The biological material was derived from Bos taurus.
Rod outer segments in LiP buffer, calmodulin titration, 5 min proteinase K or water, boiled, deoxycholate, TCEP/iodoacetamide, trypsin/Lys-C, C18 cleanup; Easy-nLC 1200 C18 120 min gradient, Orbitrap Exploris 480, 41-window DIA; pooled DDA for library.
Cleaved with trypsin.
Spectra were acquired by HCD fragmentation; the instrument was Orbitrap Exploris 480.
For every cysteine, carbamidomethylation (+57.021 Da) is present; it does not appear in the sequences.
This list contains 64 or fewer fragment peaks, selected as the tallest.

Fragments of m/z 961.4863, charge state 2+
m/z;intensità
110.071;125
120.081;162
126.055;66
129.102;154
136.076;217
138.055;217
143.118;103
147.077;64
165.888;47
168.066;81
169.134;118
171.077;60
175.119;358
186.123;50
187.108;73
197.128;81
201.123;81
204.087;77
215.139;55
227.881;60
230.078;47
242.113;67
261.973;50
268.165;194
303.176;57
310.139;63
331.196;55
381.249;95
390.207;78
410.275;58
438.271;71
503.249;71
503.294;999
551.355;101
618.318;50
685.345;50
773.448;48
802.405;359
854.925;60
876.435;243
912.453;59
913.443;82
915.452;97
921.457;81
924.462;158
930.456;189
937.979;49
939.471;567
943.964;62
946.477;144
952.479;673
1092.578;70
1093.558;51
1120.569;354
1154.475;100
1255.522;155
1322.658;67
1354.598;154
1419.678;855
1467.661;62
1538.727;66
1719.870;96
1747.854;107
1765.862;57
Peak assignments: 143.118 [a2], 169.134 [internal PV-CO], 175.119 [y1], 197.128 [internal PV], 201.123 [internal VT], 268.165 [b3], 303.176 [y3], 381.249 [internal LPVA], 390.207 [y4], 410.275 [a5], 438.271 [b5], 503.294 [y5], 551.355 [b6], 618.318 [y6], 802.405 [y8], 876.435 [y17²⁺], 924.462 [y18-NH3²⁺], 952.479 [p-H2O²⁺], 1092.578 [a11], 1120.569 [b11], 1154.475 [y11-NH3], 1255.522 [y12-NH3], 1354.598 [y13-NH3], 1419.678 [b14], 1719.870 [a18], 1747.854 [b18]
Peptide call: GLPVALVTSMEPSDLSGAR with a sodium ion in place of a proton (+21.982 Da) (unlocalised)
Probability correct: 90%
Protein match: Retinal guanylyl cyclase 1 (GUCY2D, P55203); Location: 214-232; Species: Bos taurus; Measured neutral mass: 1920.958 Da